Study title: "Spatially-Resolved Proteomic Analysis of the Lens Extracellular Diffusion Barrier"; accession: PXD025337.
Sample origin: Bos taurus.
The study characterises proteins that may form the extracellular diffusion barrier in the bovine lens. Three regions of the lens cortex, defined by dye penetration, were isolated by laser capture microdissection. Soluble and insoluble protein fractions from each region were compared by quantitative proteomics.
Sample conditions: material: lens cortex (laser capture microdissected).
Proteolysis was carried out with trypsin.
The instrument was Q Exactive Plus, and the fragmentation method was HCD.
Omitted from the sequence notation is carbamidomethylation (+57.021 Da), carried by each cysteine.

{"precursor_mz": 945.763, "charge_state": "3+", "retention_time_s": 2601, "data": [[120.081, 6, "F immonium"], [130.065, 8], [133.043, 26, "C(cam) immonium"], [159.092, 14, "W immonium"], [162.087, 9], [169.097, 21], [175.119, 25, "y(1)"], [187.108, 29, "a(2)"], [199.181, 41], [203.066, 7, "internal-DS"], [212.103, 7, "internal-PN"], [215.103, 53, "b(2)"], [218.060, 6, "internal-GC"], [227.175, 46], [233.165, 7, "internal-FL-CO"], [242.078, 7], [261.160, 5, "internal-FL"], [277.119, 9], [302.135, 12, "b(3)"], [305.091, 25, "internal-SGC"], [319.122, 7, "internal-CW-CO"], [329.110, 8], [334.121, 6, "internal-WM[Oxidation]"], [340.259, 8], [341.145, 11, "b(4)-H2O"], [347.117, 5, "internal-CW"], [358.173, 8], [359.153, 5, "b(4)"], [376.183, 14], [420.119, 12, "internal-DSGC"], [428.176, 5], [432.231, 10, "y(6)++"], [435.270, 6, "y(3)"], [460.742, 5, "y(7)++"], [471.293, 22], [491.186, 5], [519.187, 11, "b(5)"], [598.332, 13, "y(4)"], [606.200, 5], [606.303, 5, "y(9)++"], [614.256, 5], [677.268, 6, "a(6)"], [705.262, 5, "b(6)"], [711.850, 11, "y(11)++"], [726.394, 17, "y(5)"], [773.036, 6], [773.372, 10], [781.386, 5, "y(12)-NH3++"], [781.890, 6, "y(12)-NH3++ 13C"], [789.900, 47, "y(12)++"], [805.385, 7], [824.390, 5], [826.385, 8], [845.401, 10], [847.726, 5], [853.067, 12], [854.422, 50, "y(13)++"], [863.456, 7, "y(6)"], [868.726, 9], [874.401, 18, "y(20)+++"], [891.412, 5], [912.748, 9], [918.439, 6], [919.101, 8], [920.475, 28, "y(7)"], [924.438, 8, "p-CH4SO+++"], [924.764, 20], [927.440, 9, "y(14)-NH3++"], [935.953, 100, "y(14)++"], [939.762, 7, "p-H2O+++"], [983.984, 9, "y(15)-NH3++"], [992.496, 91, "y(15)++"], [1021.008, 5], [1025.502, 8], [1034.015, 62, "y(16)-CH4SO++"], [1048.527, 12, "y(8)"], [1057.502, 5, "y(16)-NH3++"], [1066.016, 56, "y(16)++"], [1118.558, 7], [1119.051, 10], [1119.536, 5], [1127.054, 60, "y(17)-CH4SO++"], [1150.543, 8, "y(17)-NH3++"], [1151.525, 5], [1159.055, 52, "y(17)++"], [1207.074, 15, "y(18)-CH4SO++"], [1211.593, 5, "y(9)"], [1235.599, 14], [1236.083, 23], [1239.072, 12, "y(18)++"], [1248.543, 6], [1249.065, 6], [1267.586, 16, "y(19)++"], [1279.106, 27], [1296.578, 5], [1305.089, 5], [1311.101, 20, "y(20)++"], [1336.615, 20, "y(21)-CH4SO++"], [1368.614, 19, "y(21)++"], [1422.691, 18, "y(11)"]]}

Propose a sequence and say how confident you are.
VDSGCWM[Oxidation]LYERPNYQGHQYFLR
P(correct): 99%